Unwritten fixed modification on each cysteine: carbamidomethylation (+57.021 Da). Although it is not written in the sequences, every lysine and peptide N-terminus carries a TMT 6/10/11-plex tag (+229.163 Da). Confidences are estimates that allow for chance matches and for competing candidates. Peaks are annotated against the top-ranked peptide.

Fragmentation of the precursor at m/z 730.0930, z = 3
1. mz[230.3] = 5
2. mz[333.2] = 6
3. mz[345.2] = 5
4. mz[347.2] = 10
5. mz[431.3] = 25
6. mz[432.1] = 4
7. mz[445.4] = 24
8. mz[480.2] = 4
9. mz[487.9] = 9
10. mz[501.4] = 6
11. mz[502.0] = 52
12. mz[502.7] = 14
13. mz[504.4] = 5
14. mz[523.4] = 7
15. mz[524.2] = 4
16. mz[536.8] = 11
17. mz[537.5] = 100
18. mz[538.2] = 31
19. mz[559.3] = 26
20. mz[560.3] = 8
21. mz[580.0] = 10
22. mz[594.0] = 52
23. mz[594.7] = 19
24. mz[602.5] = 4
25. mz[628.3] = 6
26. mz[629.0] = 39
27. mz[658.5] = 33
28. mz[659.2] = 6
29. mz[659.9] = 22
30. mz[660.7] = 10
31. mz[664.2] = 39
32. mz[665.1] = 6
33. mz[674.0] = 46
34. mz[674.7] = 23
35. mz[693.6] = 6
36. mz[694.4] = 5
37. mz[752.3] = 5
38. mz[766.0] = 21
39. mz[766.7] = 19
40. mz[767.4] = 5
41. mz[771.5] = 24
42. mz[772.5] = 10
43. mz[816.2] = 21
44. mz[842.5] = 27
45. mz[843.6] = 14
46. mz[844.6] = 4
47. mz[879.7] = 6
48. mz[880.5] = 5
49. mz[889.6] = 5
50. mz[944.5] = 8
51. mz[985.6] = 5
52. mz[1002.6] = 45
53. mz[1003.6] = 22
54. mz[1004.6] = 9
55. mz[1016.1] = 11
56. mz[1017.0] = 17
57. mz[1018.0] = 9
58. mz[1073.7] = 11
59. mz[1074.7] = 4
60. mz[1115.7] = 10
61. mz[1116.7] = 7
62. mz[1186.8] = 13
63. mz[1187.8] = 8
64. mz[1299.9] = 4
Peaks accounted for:
y6	658.5
y8	842.5
y9	1002.6
y9++	502.0
y10	1073.7
y10++	537.5
y12	1299.9
b6	889.6
b6++	445.4
b8	1115.7
b10++	674.0
b12++	766.0
y11++ or b9++	594.0
b9 or y11	1186.8
y8 13C	843.6
y9 13C	1003.6
y10 13C	1074.7
b8 13C	1116.7
Peptide: VYVQAVLLACLAAVNAQR
Confidence in the match: 0.40
Precursor neutral mass: 2187.257 Da

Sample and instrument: The biological material was derived from Pelagomonas calceolata. Cell pellets lysed, proteins reduced, alkylated, trypsin digested, C18 desalted, TMT10plex labelled with pooled reference channels, five sets fractionated by high-pH C18 and analysed on an LTQ Orbitrap Velos. Recorded for this sample: strain: CCMP1756; material: cells; medium: Aquil synthetic seawater; mixed conditions: iron replete, deplete and resupply at high and low light, day and night, plus pooled reference; fraction: 10. Enzymatic digestion was performed using trypsin. Instrument and fragmentation method: LTQ Orbitrap Velos, CID. Fragments were measured at unit resolution, so match them within 0.5 m/z.